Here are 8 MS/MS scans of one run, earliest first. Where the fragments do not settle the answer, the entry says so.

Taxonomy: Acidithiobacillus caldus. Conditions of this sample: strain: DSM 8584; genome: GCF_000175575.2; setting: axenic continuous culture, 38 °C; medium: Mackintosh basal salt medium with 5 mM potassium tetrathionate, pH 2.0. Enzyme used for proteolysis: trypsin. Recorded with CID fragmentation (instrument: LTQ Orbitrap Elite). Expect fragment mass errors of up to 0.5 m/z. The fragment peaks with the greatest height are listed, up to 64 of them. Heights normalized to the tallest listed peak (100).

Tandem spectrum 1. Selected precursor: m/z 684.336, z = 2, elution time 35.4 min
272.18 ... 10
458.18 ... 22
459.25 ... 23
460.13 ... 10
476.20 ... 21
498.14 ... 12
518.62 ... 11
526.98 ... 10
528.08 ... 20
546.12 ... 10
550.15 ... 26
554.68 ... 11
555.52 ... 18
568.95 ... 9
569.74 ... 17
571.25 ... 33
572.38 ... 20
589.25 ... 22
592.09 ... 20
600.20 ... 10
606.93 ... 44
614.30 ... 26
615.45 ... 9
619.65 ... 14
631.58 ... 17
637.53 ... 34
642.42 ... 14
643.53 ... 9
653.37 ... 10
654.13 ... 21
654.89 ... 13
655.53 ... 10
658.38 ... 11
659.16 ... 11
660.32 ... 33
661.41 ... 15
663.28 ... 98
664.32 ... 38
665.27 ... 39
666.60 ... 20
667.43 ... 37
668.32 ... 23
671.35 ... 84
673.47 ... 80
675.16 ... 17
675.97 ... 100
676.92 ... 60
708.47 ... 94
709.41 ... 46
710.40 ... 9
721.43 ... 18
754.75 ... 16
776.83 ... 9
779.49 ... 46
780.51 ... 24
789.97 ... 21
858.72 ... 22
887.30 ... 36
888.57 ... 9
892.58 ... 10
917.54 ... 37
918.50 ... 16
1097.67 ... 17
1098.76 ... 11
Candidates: unknown
Neutral mass: 1366.657 Da

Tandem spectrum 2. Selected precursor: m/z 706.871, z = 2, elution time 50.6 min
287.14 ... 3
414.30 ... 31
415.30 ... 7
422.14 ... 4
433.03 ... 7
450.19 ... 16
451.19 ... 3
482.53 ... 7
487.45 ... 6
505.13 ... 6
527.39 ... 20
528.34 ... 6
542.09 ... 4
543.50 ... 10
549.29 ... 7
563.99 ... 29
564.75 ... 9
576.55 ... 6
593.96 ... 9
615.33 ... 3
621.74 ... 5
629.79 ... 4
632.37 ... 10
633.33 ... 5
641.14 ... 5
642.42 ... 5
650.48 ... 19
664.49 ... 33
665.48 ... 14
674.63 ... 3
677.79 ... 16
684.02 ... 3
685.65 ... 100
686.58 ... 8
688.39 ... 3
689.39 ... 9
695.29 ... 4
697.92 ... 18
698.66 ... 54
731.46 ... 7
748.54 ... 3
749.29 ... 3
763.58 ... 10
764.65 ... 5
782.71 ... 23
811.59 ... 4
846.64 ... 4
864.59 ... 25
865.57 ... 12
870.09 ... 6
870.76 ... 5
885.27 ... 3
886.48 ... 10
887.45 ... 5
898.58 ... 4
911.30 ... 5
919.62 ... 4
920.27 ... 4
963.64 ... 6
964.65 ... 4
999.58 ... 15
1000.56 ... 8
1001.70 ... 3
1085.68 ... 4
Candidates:
1. [Carbamyl]-AGDYVTVHLPAAR	85%
2. none of these	15%
PTMs: carbamylation on the N-terminus
Matched intensity: 45%
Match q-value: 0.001
Protein's organism: Acidithiobacillus caldus
Neutral mass: 1411.727 Da
Fragment ions:
mz,ion
414.30,y4
527.39,y5
664.49,y6
763.58,y7
864.59,y8
963.64,y9
563.99,y10++
287.14,b3
450.19,b4
549.29,b5
886.48,b8
999.58,b9
846.64,y8-H2O
632.37,b6-H2O
731.46,b7-H2O
697.92,precursor-H2O++
415.30,y4 13C
451.19,b4 13C
528.34,y5 13C
633.33,b6-H2O 13C
665.48,y6 13C
764.65,y7 13C
865.57,y8 13C
887.45,b8 13C
964.65,y9 13C
1000.56,b9 13C

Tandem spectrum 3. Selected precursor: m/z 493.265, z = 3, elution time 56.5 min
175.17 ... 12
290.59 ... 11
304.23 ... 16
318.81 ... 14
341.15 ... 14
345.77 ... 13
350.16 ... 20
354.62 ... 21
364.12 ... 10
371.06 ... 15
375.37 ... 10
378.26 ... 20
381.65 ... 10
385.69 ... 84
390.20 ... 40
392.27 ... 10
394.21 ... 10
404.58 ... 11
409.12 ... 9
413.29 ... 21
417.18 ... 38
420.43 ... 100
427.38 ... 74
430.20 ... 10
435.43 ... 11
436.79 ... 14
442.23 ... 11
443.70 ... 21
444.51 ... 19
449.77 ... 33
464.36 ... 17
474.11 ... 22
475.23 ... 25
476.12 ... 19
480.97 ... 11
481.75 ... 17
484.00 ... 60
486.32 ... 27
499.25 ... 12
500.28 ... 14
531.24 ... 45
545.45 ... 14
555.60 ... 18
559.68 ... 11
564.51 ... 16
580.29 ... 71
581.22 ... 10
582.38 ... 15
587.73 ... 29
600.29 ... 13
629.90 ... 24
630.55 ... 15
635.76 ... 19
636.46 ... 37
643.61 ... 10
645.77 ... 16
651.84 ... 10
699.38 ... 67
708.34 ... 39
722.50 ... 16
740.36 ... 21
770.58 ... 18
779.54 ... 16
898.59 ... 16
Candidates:
1. [Carbamyl]-LRAESVAQYLER	45%
2. none of these	55%
Neutral mass: 1476.773 Da
Fragment ions:
mz,ion
175.17,y1
304.23,y2
417.18,y3
580.29,y4
708.34,y5
779.54,y6
390.20,y6++
600.29,b5
699.38,b6
350.16,b6++
385.69,b7++
898.59,b8
449.77,b8++
531.24,b9++
587.73,b10++
582.38,b5-H2O
581.22,y4 13C

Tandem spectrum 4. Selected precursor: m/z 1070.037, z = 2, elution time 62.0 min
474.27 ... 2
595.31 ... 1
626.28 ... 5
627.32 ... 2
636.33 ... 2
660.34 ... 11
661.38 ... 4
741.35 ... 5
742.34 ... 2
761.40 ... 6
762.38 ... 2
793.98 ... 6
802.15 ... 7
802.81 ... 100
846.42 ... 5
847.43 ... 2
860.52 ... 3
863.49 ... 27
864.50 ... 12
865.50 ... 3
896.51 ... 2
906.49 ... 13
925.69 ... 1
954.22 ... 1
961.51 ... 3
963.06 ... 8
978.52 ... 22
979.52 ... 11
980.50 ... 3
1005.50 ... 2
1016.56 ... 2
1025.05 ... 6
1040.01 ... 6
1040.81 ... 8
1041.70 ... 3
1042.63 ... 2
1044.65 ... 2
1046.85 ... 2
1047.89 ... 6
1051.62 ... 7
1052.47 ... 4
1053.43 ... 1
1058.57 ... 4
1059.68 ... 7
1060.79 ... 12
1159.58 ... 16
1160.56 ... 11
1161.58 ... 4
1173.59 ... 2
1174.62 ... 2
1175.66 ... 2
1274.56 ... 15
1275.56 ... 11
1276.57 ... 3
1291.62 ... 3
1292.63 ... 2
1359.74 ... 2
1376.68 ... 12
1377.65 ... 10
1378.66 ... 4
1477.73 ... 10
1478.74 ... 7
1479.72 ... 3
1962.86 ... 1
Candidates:
1. YGVVDARPWDDNIFQVSR isolated at M+2	85%
2. none of these	15%
PTMs: none
Matched intensity: 60%
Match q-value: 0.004
Protein's organism: Acidithiobacillus caldus
Neutral mass: 2138.059 Da (M+2 peak)
Fragment ions:
mz,ion
636.33,y5
863.49,y7
978.52,y8
1376.68,y11
802.81,y13++
761.40,b7
1159.58,b10
1274.56,b11
1962.86,b17
846.42,y7-NH3
961.51,y8-NH3
1060.79,precursor-NH3++
762.38,b7 13C
847.43,y7-NH3 13C
864.50,y7 13C
979.52,y8 13C
1160.56,b10 13C
1275.56,b11 13C
1377.65,y11 13C

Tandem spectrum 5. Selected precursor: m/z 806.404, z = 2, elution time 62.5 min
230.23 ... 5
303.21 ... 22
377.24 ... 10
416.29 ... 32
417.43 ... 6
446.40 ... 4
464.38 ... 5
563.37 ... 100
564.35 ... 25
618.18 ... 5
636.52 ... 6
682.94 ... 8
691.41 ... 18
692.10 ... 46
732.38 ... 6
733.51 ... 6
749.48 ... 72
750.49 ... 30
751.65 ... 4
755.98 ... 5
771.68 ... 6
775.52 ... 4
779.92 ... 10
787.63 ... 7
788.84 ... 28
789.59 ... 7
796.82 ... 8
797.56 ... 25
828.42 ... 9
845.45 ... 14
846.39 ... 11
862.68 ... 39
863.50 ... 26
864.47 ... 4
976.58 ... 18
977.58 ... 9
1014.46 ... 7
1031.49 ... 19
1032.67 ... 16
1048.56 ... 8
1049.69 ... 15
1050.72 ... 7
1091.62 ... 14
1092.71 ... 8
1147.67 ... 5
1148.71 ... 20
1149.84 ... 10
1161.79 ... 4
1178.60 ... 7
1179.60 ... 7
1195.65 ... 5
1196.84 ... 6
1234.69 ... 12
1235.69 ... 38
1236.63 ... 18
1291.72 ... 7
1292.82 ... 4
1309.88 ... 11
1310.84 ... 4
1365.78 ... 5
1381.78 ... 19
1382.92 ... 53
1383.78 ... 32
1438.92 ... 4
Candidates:
1. TQFSGN[Deamidated]NLWFIQR	75%
2. TQFSGNN[Deamidated]LWFIQR	20%
Neutral mass: 1610.793 Da
Fragment ions for the first candidate:
mz,ion
303.21,y2
416.29,y3
563.37,y4
749.48,y5
862.68,y6
976.58,y7
1091.62,y8
1148.71,y9
1235.69,y10
1382.92,y11
692.10,y11++
755.98,y12++
230.23,b2
377.24,b3
464.38,b4
636.52,b6
863.50,b8
1049.69,b9
1365.78,y11-NH3
682.94,y11-H2O++
446.40,b4-H2O
845.45,b8-H2O
1031.49,b9-H2O
1178.60,b10-H2O
1291.72,b11-H2O
797.56,precursor-H2O++
417.43,y3 13C
564.35,y4 13C
750.49,y5 13C
864.47,b8 13C
977.58,y7 13C
1050.72,b9 13C
1092.71,y8 13C
1149.84,y9 13C
1236.63,y10 13C
1292.82,b11-H2O 13C
1383.78,y11 13C

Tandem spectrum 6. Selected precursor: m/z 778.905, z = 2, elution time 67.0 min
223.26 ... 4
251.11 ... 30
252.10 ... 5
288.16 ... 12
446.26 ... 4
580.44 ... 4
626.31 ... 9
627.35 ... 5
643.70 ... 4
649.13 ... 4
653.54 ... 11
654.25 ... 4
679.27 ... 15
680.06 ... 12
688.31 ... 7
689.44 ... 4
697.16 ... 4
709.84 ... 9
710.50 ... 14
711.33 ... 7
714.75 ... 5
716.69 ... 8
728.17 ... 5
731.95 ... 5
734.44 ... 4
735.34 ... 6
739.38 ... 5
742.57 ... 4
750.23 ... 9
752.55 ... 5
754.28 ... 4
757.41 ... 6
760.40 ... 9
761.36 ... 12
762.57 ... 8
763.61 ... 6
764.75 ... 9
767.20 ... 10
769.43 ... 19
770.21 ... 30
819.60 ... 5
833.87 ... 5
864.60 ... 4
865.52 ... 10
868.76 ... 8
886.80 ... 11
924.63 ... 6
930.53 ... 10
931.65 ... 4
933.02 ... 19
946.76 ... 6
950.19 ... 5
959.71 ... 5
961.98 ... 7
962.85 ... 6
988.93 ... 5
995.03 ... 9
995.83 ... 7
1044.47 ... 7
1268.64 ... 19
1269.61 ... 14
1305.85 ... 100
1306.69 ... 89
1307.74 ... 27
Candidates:
1. HLPYDLEWVDLR isolated at M+1	99%
PTMs: none
Matched intensity: 51%
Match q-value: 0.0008
Protein's organism: Acidithiobacillus caldus
Neutral mass: 1555.795 Da (M+1 peak)
Fragment ions:
mz,ion
288.16,y2
688.31,y5
930.53,y7
1305.85,y10
653.54,y10++
709.84,y11++
251.11,b2
626.31,b5
739.38,b6
1268.64,b10
223.26,a2
769.43,precursor-H2O++
770.21,precursor-NH3++
931.65,y7 13C
1269.61,b10 13C
1306.69,y10 13C

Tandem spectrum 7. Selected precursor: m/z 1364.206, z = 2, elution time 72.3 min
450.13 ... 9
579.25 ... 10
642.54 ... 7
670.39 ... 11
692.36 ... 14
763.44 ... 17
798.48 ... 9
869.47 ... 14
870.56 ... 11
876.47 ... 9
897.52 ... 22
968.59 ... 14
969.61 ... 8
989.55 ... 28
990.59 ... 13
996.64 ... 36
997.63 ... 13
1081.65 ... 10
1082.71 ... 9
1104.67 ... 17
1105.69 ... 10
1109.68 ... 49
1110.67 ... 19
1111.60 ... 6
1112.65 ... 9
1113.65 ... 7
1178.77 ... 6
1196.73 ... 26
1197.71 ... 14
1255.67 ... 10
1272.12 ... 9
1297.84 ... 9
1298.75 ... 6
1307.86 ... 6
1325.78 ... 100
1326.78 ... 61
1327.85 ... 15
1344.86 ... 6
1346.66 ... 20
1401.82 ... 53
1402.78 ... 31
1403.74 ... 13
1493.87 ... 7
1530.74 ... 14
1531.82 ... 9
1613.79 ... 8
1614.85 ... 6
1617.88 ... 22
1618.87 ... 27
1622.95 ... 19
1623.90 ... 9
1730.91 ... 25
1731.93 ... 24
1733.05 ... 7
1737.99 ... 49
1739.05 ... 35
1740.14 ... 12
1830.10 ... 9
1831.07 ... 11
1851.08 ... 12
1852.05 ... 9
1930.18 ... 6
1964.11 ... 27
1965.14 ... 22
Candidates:
1. AIAREEQVVLSEPAEDLLALEGMDK isolated at M+1	99%
PTMs: none
Matched intensity: 84%
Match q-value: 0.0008
Protein's organism: Acidithiobacillus caldus
Neutral mass: 2726.397 Da (M+1 peak)
Fragment ions:
mz,ion
450.13,y4
579.25,y5
692.36,y6
763.44,y7
876.47,y8
989.55,y9
1104.67,y10
1401.82,y13
1530.74,y14
1617.88,y15
1730.91,y16
1830.10,y17
670.39,b6
798.48,b7
897.52,b8
996.64,b9
1109.68,b10
1196.73,b11
1325.78,b12
1493.87,b14
1622.95,b15
1737.99,b16
1851.08,b17
1964.11,b18
1178.77,b11-H2O
1307.86,b12-H2O
642.54,a6
968.59,a9
1081.65,a10
869.47,a8 or b16++
990.59,y9 13C
997.63,b9 13C
1105.69,y10 13C
1110.67,b10 13C
1197.71,b11 13C
1326.78,b12 13C
1402.78,y13 13C
1531.82,y14 13C
1618.87,y15 13C
1623.90,b15 13C
1731.93,y16 13C
1739.05,b16 13C
1831.07,y17 13C
1852.05,b17 13C
1965.14,b18 13C

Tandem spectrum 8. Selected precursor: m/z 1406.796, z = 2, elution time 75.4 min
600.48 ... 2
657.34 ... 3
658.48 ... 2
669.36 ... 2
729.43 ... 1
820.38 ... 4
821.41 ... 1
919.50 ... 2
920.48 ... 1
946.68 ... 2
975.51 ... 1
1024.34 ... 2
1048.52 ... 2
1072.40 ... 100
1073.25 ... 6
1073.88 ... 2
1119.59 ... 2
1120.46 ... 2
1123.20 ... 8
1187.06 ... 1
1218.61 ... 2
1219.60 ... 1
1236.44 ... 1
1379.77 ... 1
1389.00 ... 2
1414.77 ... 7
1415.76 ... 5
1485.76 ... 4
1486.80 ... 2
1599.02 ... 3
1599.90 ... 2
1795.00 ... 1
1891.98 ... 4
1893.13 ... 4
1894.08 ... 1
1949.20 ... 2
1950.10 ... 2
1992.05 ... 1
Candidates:
1. LQVVQTPPGPPVLAPVVAEVYGPSAAVR isolated at M+1	85%
2. none of these	15%
PTMs: none
Matched intensity: 80%
Protein's organism: Acidithiobacillus caldus
Neutral mass: 2811.577 Da (M+1 peak)
Fragment ions:
mz,ion
657.34,y7
820.38,y8
919.50,y9
1048.52,y10
1119.59,y11
1218.61,y12
1414.77,y14
1485.76,y15
1599.02,y16
1891.98,y19
1949.20,y20
1072.40,y22++
669.36,b6
1379.77,b14-H2O
821.41,y8 13C
1120.46,y11 13C
1219.60,y12 13C
1415.76,y14 13C
1486.80,y15 13C
1599.90,y16 13C
1950.10,y20 13C